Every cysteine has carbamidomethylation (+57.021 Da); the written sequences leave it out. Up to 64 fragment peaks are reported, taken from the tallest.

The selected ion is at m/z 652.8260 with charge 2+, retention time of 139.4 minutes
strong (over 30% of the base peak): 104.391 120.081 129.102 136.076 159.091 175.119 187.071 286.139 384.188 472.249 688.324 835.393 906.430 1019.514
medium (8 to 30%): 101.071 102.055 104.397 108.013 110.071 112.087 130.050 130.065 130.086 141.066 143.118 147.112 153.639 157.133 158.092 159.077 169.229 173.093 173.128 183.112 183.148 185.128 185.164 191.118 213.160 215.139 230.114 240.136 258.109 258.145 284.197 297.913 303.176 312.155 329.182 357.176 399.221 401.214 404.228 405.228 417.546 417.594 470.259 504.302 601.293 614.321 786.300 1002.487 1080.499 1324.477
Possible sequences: {"ADVLAFSEAPER": "very high, 99%"}
Mods: none; Chemical formula: C57H89N15O20; Theoretical neutral mass: 1303.6408 Da; Error: -2.6 ppm; Bonds covered: 9 of 11; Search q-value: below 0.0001; Protein: Smr domain protein (L490_3700, A0ABR4RLF0); Residues: 197-208; Neutral mass: 1303.637 Da
Matched peaks: immonium E at 102.055; immonium R-NH3 at 112.087; immonium F at 120.081; int(LA-CO) at 157.133; y1-NH3 at 158.092; a2 at 159.077; y1 at 175.119; int(LA) at 185.128; int(VL-CO) at 185.164; b2 at 187.071; int(VL) at 213.160; a3 at 258.145; int(VLA) at 284.197; b3 at 286.139; y3-NH3 at 384.188; b4 at 399.221; y3 at 401.214; b5 at 470.259; y4 at 472.249; y5 at 601.293; y6 at 688.324; y7 at 835.393; y8 at 906.430; y9-NH3 at 1002.487; y9 at 1019.514

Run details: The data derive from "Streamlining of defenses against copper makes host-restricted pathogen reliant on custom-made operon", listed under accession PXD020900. The sample originates from Bordetella bronchiseptica. The sample: material: cells; medium: Stainer-Scholte medium. Protease for the digest: trypsin. Instrument: Q Exactive.